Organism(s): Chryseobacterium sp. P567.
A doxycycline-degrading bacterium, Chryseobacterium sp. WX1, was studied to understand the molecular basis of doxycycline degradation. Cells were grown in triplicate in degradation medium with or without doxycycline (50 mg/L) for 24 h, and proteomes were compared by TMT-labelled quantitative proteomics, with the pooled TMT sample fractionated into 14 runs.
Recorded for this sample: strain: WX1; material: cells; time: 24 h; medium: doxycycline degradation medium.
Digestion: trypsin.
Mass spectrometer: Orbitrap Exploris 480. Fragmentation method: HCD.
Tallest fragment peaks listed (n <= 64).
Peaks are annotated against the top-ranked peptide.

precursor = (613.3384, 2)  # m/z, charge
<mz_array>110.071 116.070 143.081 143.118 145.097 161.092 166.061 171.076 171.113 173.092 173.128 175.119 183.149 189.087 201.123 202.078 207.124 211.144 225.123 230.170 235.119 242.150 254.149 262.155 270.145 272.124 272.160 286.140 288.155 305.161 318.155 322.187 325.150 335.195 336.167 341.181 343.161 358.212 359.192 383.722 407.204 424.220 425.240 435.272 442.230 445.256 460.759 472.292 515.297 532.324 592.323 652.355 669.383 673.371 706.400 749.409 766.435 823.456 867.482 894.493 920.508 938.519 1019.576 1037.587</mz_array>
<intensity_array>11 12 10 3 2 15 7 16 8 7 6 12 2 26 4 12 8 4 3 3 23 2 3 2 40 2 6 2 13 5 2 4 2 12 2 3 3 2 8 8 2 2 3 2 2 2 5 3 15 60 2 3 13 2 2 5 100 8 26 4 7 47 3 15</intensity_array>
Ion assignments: y_1 = 175.119, y_2 = 322.187, y_3 = 435.272, y_4 = 532.324, y_5 = 669.383, y_5++ = 335.195, y_6 = 766.435, y_6++ = 383.722, y_7 = 867.482, y_8 = 938.519, y_9 = 1037.587, b_2 = 189.087, b_3 = 288.155, b_4 = 359.192, y_2-NH3 = 305.161, y_4-NH3 = 515.297, y_5-NH3 = 652.355, y_6-NH3 = 749.409, y_7-H2O++ = 425.240, y_8-H2O = 920.508, y_8-H2O++ = 460.759, y_9-H2O = 1019.576, b_2-H2O = 171.076, b_3-H2O = 270.145, b_4-H2O = 341.181, b_5-H2O = 442.230, a_2 = 161.092, int. VA-CO = 143.118, int. AT-CO = 145.097, int. VA = 171.113, int. AT = 173.092, int. TV-CO = 173.128, int. PL-CO = 183.149, int. TV = 201.123, int. PH-CO = 207.124, int. PL = 211.144, int. PH = 235.119, int. TVA-H2O = 254.149, int. TVA = 272.160, int. TPH-H2O = 318.155, int. TPH = 336.167, int. PLF = 358.212, int. ATPH = 407.204, int. PHPL = 445.256, int. PHPLF = 592.323, Imm-H = 110.071
Putative peptide: STVATPHPLFR - 99%
PTMs: none | Cleavages seen: 9 of 10 | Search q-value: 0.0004 | Residues the ladder does not order: S1-T2